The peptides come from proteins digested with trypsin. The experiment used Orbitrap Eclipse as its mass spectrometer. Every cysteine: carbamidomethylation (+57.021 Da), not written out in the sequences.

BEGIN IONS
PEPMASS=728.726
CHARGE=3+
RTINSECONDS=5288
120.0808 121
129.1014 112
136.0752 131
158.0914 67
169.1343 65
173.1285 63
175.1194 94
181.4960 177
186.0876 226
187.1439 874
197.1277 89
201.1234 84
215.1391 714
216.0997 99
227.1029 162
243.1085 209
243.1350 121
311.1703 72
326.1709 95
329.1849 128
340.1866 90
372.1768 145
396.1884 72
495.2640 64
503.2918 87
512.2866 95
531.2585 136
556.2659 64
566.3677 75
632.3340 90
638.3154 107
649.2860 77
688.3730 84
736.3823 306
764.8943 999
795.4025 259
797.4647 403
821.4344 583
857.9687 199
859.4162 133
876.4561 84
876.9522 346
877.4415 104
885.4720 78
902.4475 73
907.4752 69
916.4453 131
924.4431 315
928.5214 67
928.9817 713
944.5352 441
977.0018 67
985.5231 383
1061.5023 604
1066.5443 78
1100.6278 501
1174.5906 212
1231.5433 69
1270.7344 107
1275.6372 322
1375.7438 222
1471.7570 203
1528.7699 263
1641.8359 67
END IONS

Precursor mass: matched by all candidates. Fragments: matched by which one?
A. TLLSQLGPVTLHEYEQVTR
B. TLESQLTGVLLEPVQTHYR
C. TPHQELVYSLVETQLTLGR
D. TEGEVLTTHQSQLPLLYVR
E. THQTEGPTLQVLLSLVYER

Choice A (TLLSQLGPVTLHEYEQVTR). The b and y ions that match come to 19 for A, 3 for B, 2 for C, 1 for D and 2 for E.

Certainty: 99%
Fragment assignments: 136.0752 imm. Y; 158.0914 y1-NH3; 173.1285 int. LS-CO; 175.1194 y1; 187.1439 a2; 197.1277 b2-H2O; 201.1234 int. LS; 215.1391 b2; 216.0997 int. SQ; 311.1703 int. LSQ-H2O; 329.1849 int. LSQ; 503.2918 y4; 531.2585 y8++; 632.3340 y5; 638.3154 y10++; 736.3823 y12++; 764.8943 y13++; 795.4025 y6; 821.4344 y14++; 876.4561 y15-H2O++; 876.9522 y15-NH3++; 885.4720 y15++; 924.4431 y7; 928.9817 y16++; 977.0018 y17-NH3++; 985.5231 y17++; 1061.5023 y8; 1174.5906 y9; 1275.6372 y10; 1471.7570 y12; 1528.7699 y13
Probable second peptide in the scan: NAGLGVFPALGIGNR (2+, m/z 728.41): 186.0876 b2; 243.1085 b3; 512.2866 b6; 797.4647 y8; 944.5352 y9; 1100.6278 y11; 1270.7344 y13